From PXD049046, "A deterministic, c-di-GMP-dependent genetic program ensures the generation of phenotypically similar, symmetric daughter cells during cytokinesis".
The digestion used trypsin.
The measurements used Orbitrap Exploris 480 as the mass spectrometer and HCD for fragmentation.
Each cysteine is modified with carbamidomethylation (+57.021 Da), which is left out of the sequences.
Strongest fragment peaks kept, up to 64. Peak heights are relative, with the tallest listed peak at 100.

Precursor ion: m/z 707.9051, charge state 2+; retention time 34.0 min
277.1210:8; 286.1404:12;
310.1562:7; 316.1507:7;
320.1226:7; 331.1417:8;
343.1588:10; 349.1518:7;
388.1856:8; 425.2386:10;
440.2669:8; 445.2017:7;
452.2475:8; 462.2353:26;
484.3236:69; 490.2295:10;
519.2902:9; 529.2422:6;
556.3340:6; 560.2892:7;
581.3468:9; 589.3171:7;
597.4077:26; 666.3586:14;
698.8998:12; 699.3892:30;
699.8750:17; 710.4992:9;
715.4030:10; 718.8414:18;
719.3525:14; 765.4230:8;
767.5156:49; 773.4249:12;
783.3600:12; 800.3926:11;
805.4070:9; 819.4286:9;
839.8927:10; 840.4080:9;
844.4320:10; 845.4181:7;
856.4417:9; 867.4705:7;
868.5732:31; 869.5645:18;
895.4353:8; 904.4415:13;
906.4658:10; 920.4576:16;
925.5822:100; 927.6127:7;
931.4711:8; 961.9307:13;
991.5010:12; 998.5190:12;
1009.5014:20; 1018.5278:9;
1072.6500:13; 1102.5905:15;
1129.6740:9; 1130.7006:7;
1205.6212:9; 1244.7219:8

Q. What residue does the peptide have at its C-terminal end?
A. Arginine [R].

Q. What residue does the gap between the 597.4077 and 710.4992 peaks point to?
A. The gap comes to 113.0915. The residue that fits is leucine or isoleucine (L/I), residue mass 113.0841.

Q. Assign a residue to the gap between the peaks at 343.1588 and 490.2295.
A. Observed 147.0707, residue mass 147.0684, matched to phenylalanine (F).

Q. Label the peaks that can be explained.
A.
925.5822,y9
484.3236,y4
767.5156,y7
868.5732,y8
699.3892,precursor-NH3²⁺
462.2353,a5
597.4077,y5
1072.6500,y10
286.1404,b3
698.8998,precursor-H2O²⁺
800.3926,b9-H2O
343.1588,b4
490.2295,b5
710.4992,y6
1129.6740,y11
320.1226,internal DGF
529.2422,b6-H2O
556.3340,y11-H2O²⁺

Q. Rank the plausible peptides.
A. LGDGFGTGLIPLVR (high, 99%)

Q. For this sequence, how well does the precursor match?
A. The computed m/z is 707.9063; the error is therefore -1.7 ppm.

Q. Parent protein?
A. RedF (redF, Q5U9F3), residues 64 to 77.

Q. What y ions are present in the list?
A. y4, y5, y6, y7, y8, y9, y10 and y11.